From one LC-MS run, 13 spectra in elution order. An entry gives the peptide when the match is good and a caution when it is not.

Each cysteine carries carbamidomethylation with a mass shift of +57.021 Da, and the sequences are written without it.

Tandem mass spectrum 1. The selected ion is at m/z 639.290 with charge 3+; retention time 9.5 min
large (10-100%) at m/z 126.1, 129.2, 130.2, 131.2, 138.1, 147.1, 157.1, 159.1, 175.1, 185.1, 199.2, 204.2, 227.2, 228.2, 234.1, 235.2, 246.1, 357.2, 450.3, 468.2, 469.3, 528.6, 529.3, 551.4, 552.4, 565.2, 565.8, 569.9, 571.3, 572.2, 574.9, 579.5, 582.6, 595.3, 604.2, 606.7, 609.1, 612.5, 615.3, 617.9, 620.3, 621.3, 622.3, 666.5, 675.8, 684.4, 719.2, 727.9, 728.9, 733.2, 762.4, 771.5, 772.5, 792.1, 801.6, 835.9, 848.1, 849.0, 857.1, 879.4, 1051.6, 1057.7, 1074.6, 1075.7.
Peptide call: TGSESSQTGTSTTSSRN[+0.9840]AR
Match confidence: very likely
Bond coverage: 7 of 18
Observed mass: 1914.848 Da
Order not fixed by the main ion series: T1-G2, S3-E4, G9-A18
Explained peaks: 131.2 = a2 | 157.1 = y1-H2O | 159.1 = b2 | 175.1 = y1 | 246.1 = y2 or b3 | 357.2 = b4-H2O | 569.9 = y11(2+) | 604.2 = y5 or b13-H2O(2+) | 620.3 = y12(2+) | 684.4 = y13(2+) | 727.9 = y14(2+) | 771.5 = y15(2+) | 835.9 = y16(2+) or b17(2+) | 879.4 = y17(2+)

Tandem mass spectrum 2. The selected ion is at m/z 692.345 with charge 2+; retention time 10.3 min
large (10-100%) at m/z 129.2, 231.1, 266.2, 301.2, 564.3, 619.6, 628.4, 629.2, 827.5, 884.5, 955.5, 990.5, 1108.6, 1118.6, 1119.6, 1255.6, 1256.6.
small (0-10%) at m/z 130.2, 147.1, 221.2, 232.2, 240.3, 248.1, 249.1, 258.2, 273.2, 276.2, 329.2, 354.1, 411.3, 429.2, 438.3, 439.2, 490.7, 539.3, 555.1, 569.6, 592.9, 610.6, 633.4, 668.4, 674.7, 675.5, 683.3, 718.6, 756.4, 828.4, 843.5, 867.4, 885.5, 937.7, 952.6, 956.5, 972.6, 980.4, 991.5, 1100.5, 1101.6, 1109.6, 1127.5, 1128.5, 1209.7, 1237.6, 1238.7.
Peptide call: KHYASEEIKEK and a sodium ion in place of a proton (+21.982 Da), position not fixed by the fragments
Match confidence: very likely
Observed mass: 1382.675 Da
Explained peaks: 129.2 = y1-H2O | 147.1 = y1 | 248.1 = b2-H2O | 249.1 = b2-NH3 | 258.2 = y2-H2O | 266.2 = b2 | 276.2 = y2 | 411.3 = b3-H2O | 429.2 = b3 | 555.1 = b9(2+) | 619.6 = b10(2+) or y10-H2O(2+) | 628.4 = y10(2+) | 668.4 = y5 | 683.3 = precursor-H2O(2+) | 867.4 = b7 | 884.5 = y7 | 885.5 = y7 iso1 | 952.6 = a8 | 955.5 = y8 | 956.5 = y8 iso1 | 980.4 = b8 | 1100.5 = y9-H2O | 1108.6 = b9 | 1109.6 = b9 iso1 | 1118.6 = y9 | 1119.6 = y9 iso1 | 1209.7 = a10 | 1255.6 = y10 | 1256.6 = y10 iso1

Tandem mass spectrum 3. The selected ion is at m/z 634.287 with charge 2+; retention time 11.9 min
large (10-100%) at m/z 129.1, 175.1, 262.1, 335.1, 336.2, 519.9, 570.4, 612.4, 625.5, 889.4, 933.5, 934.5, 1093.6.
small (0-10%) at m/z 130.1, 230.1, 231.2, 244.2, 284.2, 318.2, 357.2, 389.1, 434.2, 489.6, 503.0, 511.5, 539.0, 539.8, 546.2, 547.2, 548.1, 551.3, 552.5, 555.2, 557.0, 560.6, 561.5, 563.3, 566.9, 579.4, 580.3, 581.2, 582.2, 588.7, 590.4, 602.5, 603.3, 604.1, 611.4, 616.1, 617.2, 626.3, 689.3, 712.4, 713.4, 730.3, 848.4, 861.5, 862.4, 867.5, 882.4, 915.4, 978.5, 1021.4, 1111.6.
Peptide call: KTPTEAPADCR plus a sodium ion in place of a proton (+21.982 Da), site not determined
Match confidence: very likely
Observed mass: 1266.559 Da
Explained peaks: 175.1 = y1 | 230.1 = b2 | 318.2 = y2-NH3 | 335.1 = y2 | 519.9 = y9(2+) | 551.3 = a5 | 570.4 = y10(2+) | 579.4 = b5 | 580.3 = b5 iso1 | 625.5 = precursor-H2O(2+) | 689.3 = y6 | 915.4 = b9-H2O | 933.5 = b9 | 934.5 = b9 iso1 | 1021.4 = y9-NH3 | 1093.6 = b10

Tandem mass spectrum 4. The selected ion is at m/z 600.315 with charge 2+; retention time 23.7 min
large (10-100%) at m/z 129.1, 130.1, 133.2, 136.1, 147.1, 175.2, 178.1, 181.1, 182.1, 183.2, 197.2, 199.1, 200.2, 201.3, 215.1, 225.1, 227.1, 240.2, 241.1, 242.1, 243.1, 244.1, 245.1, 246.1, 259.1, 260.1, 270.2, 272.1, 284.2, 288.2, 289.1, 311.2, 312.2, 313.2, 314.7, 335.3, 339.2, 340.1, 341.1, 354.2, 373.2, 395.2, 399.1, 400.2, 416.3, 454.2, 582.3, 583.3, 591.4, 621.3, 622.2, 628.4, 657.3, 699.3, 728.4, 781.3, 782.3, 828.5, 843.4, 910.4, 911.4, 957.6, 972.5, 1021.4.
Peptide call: no reliable match
Observed mass: 1198.615 Da

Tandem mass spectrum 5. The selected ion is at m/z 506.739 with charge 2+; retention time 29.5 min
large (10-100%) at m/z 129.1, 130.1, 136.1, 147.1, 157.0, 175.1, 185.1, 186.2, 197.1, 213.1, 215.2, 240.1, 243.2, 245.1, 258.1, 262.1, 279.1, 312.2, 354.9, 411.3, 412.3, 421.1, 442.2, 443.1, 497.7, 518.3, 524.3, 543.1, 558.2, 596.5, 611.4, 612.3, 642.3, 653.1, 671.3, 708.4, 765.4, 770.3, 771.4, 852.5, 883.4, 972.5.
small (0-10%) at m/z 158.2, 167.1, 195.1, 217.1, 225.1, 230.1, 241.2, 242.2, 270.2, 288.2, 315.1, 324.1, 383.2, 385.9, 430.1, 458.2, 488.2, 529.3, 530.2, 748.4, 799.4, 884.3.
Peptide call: ELVLDNCK plus a sodium ion in place of a proton (+21.982 Da), site not determined
Match confidence: very likely
Observed mass: 1011.463 Da
Explained peaks: 129.1 = y1-H2O | 147.1 = y1 | 215.2 = a2 | 225.1 = b2-H2O | 243.2 = b2 | 324.1 = b3-H2O | 385.9 = y6(2+) | 421.1 = y3 | 442.2 = y7(2+) | 497.7 = precursor-H2O(2+) | 558.2 = y4 | 671.3 = y5 | 770.3 = y6 | 771.4 = y6 iso1 | 883.4 = y7 | 884.3 = y7 iso1

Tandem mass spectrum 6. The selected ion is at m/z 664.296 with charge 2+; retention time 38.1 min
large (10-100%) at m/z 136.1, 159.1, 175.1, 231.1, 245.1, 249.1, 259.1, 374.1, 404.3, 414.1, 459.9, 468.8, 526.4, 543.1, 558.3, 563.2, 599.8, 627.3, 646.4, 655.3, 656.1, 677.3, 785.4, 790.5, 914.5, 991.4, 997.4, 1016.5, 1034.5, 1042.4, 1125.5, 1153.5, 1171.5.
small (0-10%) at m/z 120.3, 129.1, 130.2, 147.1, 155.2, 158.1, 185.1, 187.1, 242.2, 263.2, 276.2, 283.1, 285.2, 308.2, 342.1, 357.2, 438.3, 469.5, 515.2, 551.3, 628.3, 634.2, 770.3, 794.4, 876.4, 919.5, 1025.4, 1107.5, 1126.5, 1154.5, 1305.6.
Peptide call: EFDELNPSAQR with a sodium ion in place of a proton (+21.982 Da); the site is not settled
Match confidence: very likely
Observed mass: 1326.577 Da
Explained peaks: 158.1 = y1-NH3 | 175.1 = y1 | 249.1 = a2 | 259.1 = b2-H2O | 285.2 = y2-H2O | 357.2 = y3-NH3 | 374.1 = y3 | 414.1 = b3 | 515.2 = a4 | 526.4 = y9(2+) | 543.1 = b4 | 558.3 = y5 | 599.8 = y10(2+) | 655.3 = precursor-H2O(2+) | 770.3 = b6 | 785.4 = y7 | 914.5 = y8 | 997.4 = a9 | 1025.4 = b9 | 1034.5 = y9-NH3 | 1125.5 = a10 | 1153.5 = b10 | 1154.5 = b10 iso1

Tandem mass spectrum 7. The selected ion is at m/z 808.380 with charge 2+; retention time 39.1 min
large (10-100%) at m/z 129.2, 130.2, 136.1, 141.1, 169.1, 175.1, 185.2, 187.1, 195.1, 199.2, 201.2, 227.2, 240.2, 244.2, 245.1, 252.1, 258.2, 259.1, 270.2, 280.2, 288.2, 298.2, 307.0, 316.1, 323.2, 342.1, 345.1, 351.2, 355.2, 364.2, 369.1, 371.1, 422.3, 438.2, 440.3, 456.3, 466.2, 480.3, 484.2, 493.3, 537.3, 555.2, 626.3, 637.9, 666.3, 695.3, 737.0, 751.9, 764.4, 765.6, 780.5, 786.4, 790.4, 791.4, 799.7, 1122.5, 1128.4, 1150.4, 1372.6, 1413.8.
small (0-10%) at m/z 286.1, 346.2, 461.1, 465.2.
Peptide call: ILDETQEAVEYQR with a sodium ion in place of a proton (+21.982 Da) (unlocalised)
Match confidence: very likely
Observed mass: 1614.745 Da
Explained peaks: 136.1 = Imm-Y | 175.1 = y1 | 199.2 = a2 | 227.2 = b2 | 286.1 = y2-NH3 | 342.1 = b3 | 465.2 = a4 | 466.2 = y3 | 493.3 = b4 | 637.9 = y10(2+) | 695.3 = y11(2+) | 751.9 = y12(2+) | 799.7 = precursor-H2O(2+) | 1150.4 = b10

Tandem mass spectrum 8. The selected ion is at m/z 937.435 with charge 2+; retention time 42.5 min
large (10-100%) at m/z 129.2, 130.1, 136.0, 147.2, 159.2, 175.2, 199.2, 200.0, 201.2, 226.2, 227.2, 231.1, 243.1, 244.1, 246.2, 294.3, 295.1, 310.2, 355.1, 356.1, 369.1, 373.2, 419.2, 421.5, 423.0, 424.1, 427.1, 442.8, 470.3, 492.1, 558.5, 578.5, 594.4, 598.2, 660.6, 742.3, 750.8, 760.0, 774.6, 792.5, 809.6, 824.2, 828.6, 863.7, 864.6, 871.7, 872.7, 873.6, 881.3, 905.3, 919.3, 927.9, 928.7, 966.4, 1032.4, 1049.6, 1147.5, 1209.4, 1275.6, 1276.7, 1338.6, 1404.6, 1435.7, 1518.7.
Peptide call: unknown
Observed mass: 1872.855 Da

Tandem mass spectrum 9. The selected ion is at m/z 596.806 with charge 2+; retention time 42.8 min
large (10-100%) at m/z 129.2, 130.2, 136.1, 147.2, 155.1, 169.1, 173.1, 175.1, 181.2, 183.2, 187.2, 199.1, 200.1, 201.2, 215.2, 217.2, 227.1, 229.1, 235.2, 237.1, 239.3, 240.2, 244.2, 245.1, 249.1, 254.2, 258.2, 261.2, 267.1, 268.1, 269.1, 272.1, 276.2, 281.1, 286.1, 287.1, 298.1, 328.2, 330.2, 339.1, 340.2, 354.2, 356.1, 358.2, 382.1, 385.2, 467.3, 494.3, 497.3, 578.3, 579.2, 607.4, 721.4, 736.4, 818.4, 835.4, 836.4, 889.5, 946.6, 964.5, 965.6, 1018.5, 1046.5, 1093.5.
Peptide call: VEEVELPVEK with a sodium ion in place of a proton (+21.982 Da) (unlocalised)
Match confidence: very likely
Observed mass: 1191.597 Da
Explained peaks: 147.2 = y1 | 201.2 = a2 | 229.1 = b2 | 276.2 = y2 | 330.2 = a3 | 340.2 = b3-H2O | 358.2 = b3 | 721.4 = b6 | 736.4 = y6 | 818.4 = b7 | 835.4 = y7 | 964.5 = y8 | 965.6 = y8 iso1 | 1018.5 = a9 | 1046.5 = b9 | 1093.5 = y9

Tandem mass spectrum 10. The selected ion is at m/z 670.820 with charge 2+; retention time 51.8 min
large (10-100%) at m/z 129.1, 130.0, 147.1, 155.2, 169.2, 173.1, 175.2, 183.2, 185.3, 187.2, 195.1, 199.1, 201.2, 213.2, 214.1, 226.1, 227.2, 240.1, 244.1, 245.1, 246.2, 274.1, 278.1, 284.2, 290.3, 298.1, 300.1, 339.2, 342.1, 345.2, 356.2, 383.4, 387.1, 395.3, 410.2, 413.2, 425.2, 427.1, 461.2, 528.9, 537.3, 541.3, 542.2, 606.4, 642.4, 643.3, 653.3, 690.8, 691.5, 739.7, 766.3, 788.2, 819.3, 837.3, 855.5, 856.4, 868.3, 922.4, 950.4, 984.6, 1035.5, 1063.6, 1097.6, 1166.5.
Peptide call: ENLEEEAIIMK and a sodium ion in place of a proton (+21.982 Da), position not fixed by the fragments
Match confidence: very likely
Observed mass: 1339.625 Da
Explained peaks: 129.1 = y1-H2O | 147.1 = y1 | 226.1 = b2-H2O | 244.1 = b2 | 278.1 = y2 | 339.2 = b3-H2O | 606.4 = y10(2+) | 766.3 = b6 | 819.3 = b7-H2O | 837.3 = b7 | 855.5 = y7 | 856.4 = y7 iso1 | 950.4 = b8 | 984.6 = y8 | 1063.6 = b9 | 1097.6 = y9

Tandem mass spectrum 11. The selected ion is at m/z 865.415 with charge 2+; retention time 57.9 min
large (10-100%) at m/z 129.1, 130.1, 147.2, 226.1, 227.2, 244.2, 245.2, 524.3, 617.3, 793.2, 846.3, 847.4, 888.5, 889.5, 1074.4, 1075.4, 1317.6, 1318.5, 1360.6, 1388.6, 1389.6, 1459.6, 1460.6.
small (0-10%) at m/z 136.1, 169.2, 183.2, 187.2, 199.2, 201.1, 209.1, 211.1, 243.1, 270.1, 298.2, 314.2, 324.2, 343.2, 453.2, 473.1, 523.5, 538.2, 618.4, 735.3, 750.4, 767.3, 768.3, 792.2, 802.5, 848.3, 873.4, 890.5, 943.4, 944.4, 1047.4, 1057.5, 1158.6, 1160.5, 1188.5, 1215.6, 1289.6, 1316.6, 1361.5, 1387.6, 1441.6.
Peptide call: EGEEAGPGDPLLEAVPK + a sodium ion in place of a proton (+21.982 Da) (site open)
Match confidence: toss-up
Observed mass: 1728.815 Da
Explained peaks: 129.1 = y1-H2O | 147.2 = y1 | 169.2 = b2-H2O | 187.2 = b2 | 226.1 = y2-H2O | 244.2 = y2 | 298.2 = b3-H2O | 343.2 = y3 | 538.2 = b5 | 846.3 = b9-H2O | 943.4 = b10-H2O | 1074.4 = b11 | 1316.6 = b13 | 1387.6 = b14

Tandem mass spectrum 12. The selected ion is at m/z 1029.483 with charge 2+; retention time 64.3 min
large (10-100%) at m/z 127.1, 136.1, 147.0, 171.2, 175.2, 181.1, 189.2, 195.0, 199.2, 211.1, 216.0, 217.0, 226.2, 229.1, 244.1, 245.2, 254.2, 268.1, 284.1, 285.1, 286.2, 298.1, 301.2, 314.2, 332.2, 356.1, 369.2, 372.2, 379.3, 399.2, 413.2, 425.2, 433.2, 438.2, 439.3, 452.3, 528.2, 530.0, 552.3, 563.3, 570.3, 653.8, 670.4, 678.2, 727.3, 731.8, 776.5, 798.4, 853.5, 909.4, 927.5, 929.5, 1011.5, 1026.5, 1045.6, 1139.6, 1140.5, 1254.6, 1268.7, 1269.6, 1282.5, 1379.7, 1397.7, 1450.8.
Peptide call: DTSEDIEELVEPVAAHGPK, carrying a sodium ion in place of a proton (+21.982 Da) at an undetermined site
Match confidence: very likely
Observed mass: 2056.951 Da
Explained peaks: 147.0 = y1 | 226.2 = y2-H2O | 244.1 = y2 | 284.1 = y3-NH3 | 301.2 = y3 | 433.2 = b4 | 438.2 = y4 | 563.3 = y6-NH3 | 570.3 = y11(2+) | 776.5 = y8 | 909.4 = y9-H2O | 927.5 = y9 | 1026.5 = y10 | 1139.6 = y11 | 1140.5 = y11 iso1 | 1268.7 = y12 | 1269.6 = y12 iso1 | 1282.5 = b11 | 1379.7 = y13-H2O or b12 | 1397.7 = y13

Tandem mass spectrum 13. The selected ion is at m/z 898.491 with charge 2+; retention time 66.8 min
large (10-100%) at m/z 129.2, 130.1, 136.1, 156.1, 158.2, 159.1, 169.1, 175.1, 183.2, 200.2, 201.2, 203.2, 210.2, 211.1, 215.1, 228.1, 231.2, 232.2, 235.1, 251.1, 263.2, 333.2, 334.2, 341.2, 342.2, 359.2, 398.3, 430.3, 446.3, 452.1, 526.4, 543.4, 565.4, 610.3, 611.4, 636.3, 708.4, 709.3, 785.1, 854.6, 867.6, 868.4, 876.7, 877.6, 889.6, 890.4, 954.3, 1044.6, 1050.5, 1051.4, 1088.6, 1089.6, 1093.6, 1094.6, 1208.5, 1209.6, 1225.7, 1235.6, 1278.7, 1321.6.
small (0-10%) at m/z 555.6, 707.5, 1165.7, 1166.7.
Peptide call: KVMVLDFVTPTPLGTR and a sodium ion in place of a proton (+21.982 Da), position not fixed by the fragments
Match confidence: very likely
Observed mass: 1794.967 Da
Explained peaks: 158.2 = y1-NH3 | 175.1 = y1 | 200.2 = a2 | 210.2 = b2-H2O | 211.1 = b2-NH3 | 228.1 = b2 | 333.2 = y3 | 341.2 = b3-H2O | 359.2 = b3 | 430.3 = a4 | 446.3 = y4 | 543.4 = y5 | 708.4 = b6 | 709.3 = b6 iso1 | 785.1 = y14(2+) | 889.6 = precursor-H2O(2+) | 954.3 = b8 | 1088.6 = y10 | 1089.6 = y10 iso1 | 1225.7 = y11 | 1235.6 = b11-H2O | 1321.6 = y12-NH3

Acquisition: The sample derives from Homo sapiens. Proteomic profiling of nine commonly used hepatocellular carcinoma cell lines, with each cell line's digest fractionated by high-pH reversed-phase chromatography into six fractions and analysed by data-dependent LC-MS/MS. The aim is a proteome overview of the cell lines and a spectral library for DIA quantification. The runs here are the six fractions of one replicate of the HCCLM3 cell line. The sample: run type: fraction series; strain: HCCLM3; material: cultured cells; health: hepatocellular carcinoma; medium: DMEM with 10% fetal bovine serum; extract: whole-cell lysate tryptic peptides, high-pH reversed-phase fractionated; fraction: 1. Digestion enzyme: trypsin. Acquired on Q Exactive HF with HCD. MS2 resolution: low (0.5 m/z tolerance).